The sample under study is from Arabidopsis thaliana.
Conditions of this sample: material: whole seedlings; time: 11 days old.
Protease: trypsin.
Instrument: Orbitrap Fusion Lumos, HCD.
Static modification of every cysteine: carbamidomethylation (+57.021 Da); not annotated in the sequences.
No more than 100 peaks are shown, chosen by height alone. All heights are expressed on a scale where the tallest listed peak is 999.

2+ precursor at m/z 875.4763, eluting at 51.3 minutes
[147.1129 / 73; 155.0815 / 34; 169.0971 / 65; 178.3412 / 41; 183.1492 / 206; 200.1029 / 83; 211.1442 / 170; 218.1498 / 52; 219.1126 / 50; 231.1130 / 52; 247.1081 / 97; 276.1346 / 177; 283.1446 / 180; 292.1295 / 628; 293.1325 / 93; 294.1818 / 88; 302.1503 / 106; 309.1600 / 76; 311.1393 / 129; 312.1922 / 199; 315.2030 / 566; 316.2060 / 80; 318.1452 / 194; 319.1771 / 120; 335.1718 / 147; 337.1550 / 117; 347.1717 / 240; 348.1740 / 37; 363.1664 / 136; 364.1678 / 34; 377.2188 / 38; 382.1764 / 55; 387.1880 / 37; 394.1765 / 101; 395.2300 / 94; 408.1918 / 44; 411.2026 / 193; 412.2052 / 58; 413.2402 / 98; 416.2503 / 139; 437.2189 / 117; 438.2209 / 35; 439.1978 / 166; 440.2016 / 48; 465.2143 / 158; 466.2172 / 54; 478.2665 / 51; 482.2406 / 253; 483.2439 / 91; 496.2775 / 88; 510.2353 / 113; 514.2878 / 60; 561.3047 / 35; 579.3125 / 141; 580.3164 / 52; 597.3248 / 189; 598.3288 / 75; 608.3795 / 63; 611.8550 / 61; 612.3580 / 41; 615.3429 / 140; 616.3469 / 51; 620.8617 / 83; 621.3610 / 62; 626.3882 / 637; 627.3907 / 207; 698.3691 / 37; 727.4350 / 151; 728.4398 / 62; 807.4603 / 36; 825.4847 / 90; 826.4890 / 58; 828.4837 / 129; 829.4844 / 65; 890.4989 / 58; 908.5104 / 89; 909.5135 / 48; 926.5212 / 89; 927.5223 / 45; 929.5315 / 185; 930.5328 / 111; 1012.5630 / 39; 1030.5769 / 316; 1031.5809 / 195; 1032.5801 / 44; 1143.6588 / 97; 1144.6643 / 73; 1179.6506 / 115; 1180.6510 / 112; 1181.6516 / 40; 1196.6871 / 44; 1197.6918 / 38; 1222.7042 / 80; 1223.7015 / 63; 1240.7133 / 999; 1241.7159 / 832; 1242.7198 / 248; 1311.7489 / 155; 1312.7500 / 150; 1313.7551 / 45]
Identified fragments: 147.1129 (y1) | 169.0971 (internal AP) | 183.1492 (internal PL-CO) | 211.1442 (internal PL) | 218.1498 (y2) | 219.1126 (internal FA) | 283.1446 (internal YF-CO) | 292.1295 (b3) | 293.1325 (b3 iso1) | 294.1818 (internal PLT-H2O) | 311.1393 (internal YF) | 312.1922 (internal PLT) | 315.2030 (y3) | 316.2060 (y3 iso1) | 382.1764 (internal AYF) | 411.2026 (a4) | 412.2052 (a4 iso1) | 413.2402 (internal PLTT) | 416.2503 (y4) | 439.1978 (b4) | 440.2016 (b4 iso1) | 482.2406 (a5) | 483.2439 (a5 iso1) | 510.2353 (b5) | 514.2878 (internal PLTTT) | 608.3795 (y6-H2O) | 611.8550 (y12-H2O 2+) | 612.3580 (y12-H2O 2+ iso1) | 620.8617 (y12 2+) | 621.3610 (y12 2+ iso1) | 626.3882 (y6) | 627.3907 (y6 iso1) | 727.4350 (y7) | 728.4398 (y7 iso1) | 828.4837 (y8) | 829.4844 (y8 iso1) | 929.5315 (y9) | 930.5328 (y9 iso1) | 1012.5630 (y10-H2O) | 1030.5769 (y10) | 1031.5809 (y10 iso1) | 1032.5801 (y10 iso2) | 1143.6588 (y11) | 1144.6643 (y11 iso1) | 1222.7042 (y12-H2O) | 1223.7015 (y12-H2O iso1) | 1240.7133 (y12) | 1241.7159 (y12 iso1) | 1242.7198 (y12 iso2) | 1311.7489 (y13) | 1312.7500 (y13 iso1) | 1313.7551 (y13 iso2)
Peptide call: GAYFAPLTTTTPLTPAK (confidence 99%)
Molecular formula: C82H128N18O24
Calculated mass: 1748.9349 Da
Precursor neutral mass: 1748.938 Da
Cleavage: one end was not made by the enzyme
Order not fixed by the main ion series: G1-Y3, P12-L13